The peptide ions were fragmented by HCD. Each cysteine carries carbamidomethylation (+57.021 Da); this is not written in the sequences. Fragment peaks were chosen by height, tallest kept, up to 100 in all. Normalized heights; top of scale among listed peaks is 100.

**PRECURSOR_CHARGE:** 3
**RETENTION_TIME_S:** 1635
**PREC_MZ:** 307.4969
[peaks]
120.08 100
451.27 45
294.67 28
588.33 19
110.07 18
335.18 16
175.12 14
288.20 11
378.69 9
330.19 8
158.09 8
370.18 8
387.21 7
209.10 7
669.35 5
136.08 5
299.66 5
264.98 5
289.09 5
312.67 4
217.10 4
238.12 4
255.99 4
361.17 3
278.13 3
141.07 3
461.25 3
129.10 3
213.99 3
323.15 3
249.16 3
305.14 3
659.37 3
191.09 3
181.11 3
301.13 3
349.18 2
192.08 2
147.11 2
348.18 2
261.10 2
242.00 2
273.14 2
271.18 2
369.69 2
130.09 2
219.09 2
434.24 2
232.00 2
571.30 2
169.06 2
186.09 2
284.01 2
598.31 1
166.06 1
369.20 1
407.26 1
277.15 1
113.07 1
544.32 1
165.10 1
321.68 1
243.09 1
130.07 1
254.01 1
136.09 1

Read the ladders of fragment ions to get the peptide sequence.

Given a precursor m/z of 307.4969 and a charge of 3+, the neutral mass equals 919.469 Da.

Take water plus a proton (19.018) as the start and read the y series from the C-terminus:
y1 175.12: +156.10 = R
y2 288.20: +113.08 = L/I
y3 451.27: +163.07 = Y
y4 588.33: +137.06 = H
y5 659.37: +71.04 = A
What remains between the final y ion and the whole peptide (MH+)? 261.11 = a gap consistent with F + N

So far the sequence reads {261.11}AHYLR, with masses in place of the unread parts. Each L may be isoleucine.

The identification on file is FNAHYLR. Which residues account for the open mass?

261.11 Da is FN, whose residues add up to 261.111.
Whole peptide: calculated 919.466 Da, measured 919.469.

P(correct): 99%
Ion assignments: Imm-H at 110.07, Imm-F at 120.08, Imm-Y at 136.08, y1-NH3+ at 158.09, y1+ at 175.12, internal-AH-CO at 181.11, internal-NA at 186.09, internal-AH at 209.10, internal-YL-CO at 249.16, y2-NH3+ at 271.18, internal-HY-CO at 273.14, internal-YL at 277.15, y2+ at 288.20, y4++ at 294.67, internal-HY at 301.13, internal-NAH at 323.15, y5++ at 330.19, y6-NH3++ at 378.69, y6++ at 387.21, y3-NH3+ at 434.24, y3+ at 451.27, y4-NH3+ at 571.30, y4+ at 588.33, y5+ at 659.37